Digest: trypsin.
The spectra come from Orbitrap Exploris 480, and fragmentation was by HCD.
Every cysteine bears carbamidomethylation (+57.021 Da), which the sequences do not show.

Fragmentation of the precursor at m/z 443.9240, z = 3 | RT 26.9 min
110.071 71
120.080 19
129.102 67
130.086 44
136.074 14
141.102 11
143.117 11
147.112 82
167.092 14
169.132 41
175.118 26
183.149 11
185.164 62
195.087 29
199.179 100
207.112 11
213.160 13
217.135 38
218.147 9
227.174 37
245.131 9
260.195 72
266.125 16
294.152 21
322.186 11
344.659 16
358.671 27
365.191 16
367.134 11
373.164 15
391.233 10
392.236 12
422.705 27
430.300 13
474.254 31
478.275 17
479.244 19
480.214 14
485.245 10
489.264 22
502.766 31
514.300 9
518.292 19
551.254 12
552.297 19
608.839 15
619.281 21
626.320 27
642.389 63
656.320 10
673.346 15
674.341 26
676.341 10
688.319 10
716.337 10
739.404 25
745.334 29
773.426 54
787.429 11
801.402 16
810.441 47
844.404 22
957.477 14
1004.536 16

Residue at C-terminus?
K = lysine.

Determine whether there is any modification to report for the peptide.
No modification to report.

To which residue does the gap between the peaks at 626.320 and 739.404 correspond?
The distance between the peaks is 113.084, which fits the residue mass of leucine or isoleucine (L/I), 113.084.

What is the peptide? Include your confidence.
ILVGHALHNDLK
Estimated confidence: confident, 99%

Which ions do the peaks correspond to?
mz,ion
110.071,Imm-H
129.102,y1-H2O+
130.086,y1-NH3+
147.112,y1+
167.092,int(GH-CO)
185.164,int(LV-CO)
195.087,int(GH)
199.179,a2+
213.160,int(LV)
227.174,b2+
260.195,y2+
266.125,int(GHA)
294.152,int(VGH)
322.186,int(HAL)
365.191,int(LHN)
367.134,int(HND)
474.254,y8++
478.275,b9++
480.214,int(LHND)
489.264,y4+
502.766,y9++
552.297,y10++
608.839,y11++
626.320,y5+
739.404,y6+
810.441,y7+